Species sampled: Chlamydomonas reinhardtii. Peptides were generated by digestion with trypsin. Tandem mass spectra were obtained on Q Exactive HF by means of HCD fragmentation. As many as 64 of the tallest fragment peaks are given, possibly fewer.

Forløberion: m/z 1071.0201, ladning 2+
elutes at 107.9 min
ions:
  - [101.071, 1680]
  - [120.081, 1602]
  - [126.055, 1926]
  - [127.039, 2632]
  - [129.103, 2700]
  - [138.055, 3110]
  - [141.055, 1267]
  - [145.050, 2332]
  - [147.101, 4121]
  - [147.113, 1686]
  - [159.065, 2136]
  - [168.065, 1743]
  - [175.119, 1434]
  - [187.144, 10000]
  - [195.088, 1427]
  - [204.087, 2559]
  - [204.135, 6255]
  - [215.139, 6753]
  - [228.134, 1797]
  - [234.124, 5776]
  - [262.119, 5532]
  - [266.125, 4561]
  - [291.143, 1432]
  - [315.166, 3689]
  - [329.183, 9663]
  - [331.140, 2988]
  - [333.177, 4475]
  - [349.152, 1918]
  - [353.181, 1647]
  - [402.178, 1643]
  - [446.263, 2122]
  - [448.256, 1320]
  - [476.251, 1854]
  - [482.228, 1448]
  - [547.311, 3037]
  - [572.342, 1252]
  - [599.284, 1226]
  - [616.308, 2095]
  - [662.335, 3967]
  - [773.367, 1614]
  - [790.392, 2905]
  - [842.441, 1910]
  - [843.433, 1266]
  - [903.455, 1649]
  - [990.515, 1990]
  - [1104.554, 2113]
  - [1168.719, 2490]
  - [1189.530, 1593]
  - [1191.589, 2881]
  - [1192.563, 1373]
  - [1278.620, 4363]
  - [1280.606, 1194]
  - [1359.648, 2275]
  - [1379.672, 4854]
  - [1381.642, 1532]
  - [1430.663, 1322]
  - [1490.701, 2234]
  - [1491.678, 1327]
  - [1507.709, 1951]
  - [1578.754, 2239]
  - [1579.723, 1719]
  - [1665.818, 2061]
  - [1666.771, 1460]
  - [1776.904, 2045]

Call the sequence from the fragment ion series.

The precursor is at m/z 1071.0201, its charge is 2+, and its neutral mass is 2140.026 Da.

y series read C-terminus first; origin at water plus a proton (19.018):
y1 147.113: +128.095 = K
y2 204.135: +57.022 = G
y3 333.177: +129.042 = E
y4 446.263: +113.086 = L/I
y5 547.311: +101.048 = T
y6 662.335: +115.024 = D
y7 790.392: +128.057 = Q
y9 990.515: +200.123 = tentatively L/I + S, or T + V, order unknown
y10 1104.554: +114.039 = N
y11 1191.589: +87.035 = S
y12 1278.620: +87.031 = S
y13 1379.672: +101.052 = T
y15 1578.754: +199.082 = tentatively A + Q, order unknown
Remainder from the last y ion to MH+: 562.28 = a gap, not read here

The b series goes from the N-terminus, and its starting value is a proton (1.007):
b2 215.139: +214.132 = tentatively L/I + T, order unknown
b3 329.183: +114.044 = N
b4 476.251: +147.068 = F

Between the cleavages of b 476.251 and y 1578.754, by the precursor mass: 87.04 = S

These steps get as far as [214.132]NFS[199.082]TSSN[200.123]QDTLEGK, leaving the gaps open. Mass does not tell L from I, so L stands for either.

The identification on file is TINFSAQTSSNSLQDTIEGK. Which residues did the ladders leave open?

214.132: TI, 214.132 by calculation
199.082: AQ, 199.096 by calculation
200.123: SL, 200.116 by calculation
Calculated mass 2140.028 Da; observed 2140.026 Da.

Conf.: 99%
Peak identities:
101.071 imm Q
120.081 imm F
129.103 y1-H2O
147.113 y1
187.144 a2
204.135 y2
215.139 b2
228.134 int IN
234.124 int NF-CO
262.119 int NF
315.166 y3-H2O
329.183 b3
331.140 int NFS-H2O
333.177 y3
349.152 int NFS
446.263 y4
448.256 a4
476.251 b4
547.311 y5
616.308 b6-H2O
662.335 y6
773.367 y7-NH3
790.392 y7
990.515 y9
1104.554 y10
1191.589 y11
1278.620 y12
1379.672 y13
1490.701 y14-NH3
1507.709 y14
1578.754 y15